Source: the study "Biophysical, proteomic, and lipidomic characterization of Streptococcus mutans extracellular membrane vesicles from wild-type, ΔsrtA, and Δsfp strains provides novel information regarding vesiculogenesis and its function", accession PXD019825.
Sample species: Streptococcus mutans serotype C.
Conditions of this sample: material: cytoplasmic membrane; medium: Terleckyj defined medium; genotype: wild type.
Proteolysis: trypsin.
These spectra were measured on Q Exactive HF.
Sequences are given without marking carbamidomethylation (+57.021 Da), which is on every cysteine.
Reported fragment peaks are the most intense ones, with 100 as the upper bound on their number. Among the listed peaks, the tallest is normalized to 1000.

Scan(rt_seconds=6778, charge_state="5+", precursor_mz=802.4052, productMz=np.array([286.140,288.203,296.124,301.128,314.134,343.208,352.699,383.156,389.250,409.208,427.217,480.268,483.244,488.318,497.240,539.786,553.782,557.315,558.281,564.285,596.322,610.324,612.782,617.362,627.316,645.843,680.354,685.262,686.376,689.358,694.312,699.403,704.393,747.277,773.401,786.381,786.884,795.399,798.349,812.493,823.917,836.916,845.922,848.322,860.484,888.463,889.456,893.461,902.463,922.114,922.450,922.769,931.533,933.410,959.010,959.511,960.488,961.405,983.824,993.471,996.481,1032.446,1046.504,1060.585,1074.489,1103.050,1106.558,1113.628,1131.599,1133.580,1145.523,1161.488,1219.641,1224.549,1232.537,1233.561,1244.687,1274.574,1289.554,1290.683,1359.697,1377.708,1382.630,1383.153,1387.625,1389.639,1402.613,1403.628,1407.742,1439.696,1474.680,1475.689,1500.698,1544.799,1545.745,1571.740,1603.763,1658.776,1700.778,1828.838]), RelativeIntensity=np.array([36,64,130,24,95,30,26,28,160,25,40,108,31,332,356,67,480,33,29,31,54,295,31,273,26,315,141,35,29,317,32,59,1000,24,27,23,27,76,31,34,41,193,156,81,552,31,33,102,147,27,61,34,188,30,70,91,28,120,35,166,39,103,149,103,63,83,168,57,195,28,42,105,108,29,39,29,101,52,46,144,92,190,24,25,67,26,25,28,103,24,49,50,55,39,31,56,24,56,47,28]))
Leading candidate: SVRHPETGEIIASPDTLITEDMAHYIAEAGVSEVTIR
Estimated probability: 99%
Formula: C173H279N47O60S | Monoisotopic mass: 4006.9946 Da | Backbone bonds with an ion: 21 of 36 | From protein: DNA-directed RNA polymerase subunit beta' (rpoC, Q8DS47) | Protein positions: 852-888 | Neutral mass: 4006.990 Da | Order not shown by the fragments: S1-R3, P5-E9, P14-D15, T19-A23, A27-A29, G30-V31, I36-R37
Fragment annotation: 704.393: y6+, 860.484: y8+, 553.782: b10++, 497.240: b9++, 488.318: y4+, 689.358: b13++, 645.843: b12++, 610.324: b11++, 617.362: y5+, 1131.599: y11+, 836.916: b16-H2O++, 1377.708: b13+, 1106.558: b10+, 993.471: b9+, 389.250: y3+, 845.922: b16++, 1046.504: y19++, 902.463: b17++, 1290.683: b12+, 680.354: b13-H2O++, 296.124: int(PDT-H2O), 1219.641: b11+, 480.268: b4+, 1407.742: y13+, 893.461: b17-H2O++, 1244.687: y12+, 314.134: int(PDT), 1359.697: b13-H2O+, 959.511: b18++ iso1, 1103.050: y20++, 795.399: b15++, 959.010: b18++, 288.203: y2+, 922.450: y17-H2O++, 427.217: int(PDTL), 1544.799: y14+, 564.285: b16+++, 343.208: b3+, 686.376: y6-H2O+, 922.114: b25+++, 773.401: y21+++, 786.884: b15-NH3++, 352.699: y6++, 301.128: int(HY)